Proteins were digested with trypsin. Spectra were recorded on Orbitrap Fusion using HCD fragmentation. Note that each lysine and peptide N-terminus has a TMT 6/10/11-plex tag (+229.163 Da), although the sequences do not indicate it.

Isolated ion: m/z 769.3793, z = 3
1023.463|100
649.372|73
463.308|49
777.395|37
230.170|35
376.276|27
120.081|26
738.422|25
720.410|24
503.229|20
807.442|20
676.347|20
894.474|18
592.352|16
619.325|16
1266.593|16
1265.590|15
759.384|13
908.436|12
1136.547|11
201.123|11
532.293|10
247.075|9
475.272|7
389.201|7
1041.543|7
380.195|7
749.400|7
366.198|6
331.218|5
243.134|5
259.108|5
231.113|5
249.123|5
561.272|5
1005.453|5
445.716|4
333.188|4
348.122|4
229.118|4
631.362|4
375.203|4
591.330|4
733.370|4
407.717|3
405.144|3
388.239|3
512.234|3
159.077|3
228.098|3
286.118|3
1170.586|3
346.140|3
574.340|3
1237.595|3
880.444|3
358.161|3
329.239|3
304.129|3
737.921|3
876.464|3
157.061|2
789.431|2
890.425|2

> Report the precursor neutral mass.
(m/z − 1.00728) × 3 = 2305.116 Da.

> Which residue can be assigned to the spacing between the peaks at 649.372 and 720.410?
The interval measures 71.038 and matches alanine (A), residue mass 71.037.

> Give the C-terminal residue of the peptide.
Lysine, K.

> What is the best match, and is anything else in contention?
TGSGSGTMDIEFSSAGESK (near certain, 99%)

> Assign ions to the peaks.
1023.463: b9; 649.372: y4; 463.308: y2; 777.395: b7; 230.170: whole tag; 376.276: y1; 120.081: imm. F; 720.410: y5; 807.442: y6; 676.347: b6; 894.474: y7; 592.352: y3; 619.325: b5; 1266.593: b11 M+1; 1265.590: b11; 759.384: b7-H2O; 908.436: b8; 1136.547: b10; 201.123: internal DI-CO; 532.293: b4; 247.075: internal MD; 475.272: b3; 1041.543: y8; 749.400: a7; 331.218: b1; 243.134: internal IE; 1005.453: b9-H2O; 348.122: internal TMD; 229.118: internal DI; 631.362: y4-H2O; 591.330: a5; 405.144: internal GTMD; 388.239: b2; 159.077: internal GT; 1170.586: y9; 574.340: y3-H2O; 1237.595: a11; 880.444: a8; 358.161: internal DIE; 876.464: y7-H2O; 789.431: y6-H2O; 890.425: b8-H2O

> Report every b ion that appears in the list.
b1, b2, b3, b4, b5, b6, b7, b8, b9, b10 and b11.